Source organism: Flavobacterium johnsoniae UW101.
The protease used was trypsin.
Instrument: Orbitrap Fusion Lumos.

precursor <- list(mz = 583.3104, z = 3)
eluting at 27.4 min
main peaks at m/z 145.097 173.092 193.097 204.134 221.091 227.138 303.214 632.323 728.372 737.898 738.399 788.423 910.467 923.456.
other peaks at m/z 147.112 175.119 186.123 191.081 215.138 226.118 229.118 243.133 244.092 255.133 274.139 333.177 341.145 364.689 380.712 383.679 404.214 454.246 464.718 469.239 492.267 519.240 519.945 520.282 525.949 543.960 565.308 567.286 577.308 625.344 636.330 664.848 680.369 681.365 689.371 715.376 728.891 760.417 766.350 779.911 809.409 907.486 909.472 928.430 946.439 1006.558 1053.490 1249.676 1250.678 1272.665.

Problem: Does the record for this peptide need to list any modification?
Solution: No.

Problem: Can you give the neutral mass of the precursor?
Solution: The neutral mass is 1746.909 Da, from (m/z − 1.00728) × 3.

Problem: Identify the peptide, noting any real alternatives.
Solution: TATPQDKVFKLDAEGK
Estimated confidence: 99%

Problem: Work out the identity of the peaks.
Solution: 145.10 [a2], 147.11 [y1], 173.09 [b2], 186.12 [y2-H2O], 204.13 [y2], 226.12 [int. PQ], 229.12 [int. LD], 244.09 [int. QD], 274.14 [b3], 333.18 [y3], 341.15 [int. PQD], 380.71 [y7++], 404.21 [y4], 454.25 [y8++], 469.24 [int. PQDK], 492.27 [y13+++], 519.24 [y5], 525.95 [y14+++], 577.31 [prec-H2O+++], 625.34 [y11++], 632.32 [y6], 680.37 [y12-H2O++], 689.37 [y12++], 715.38 [int. PQDKVF], 728.89 [y13-H2O++], 737.90 [y13++], 738.40 [y13++ isotope], 760.42 [y7], 779.91 [y14-NH3++], 788.42 [y14++], 907.49 [y8], 1006.56 [y9], 1249.68 [y11], 1250.68 [y11 isotope]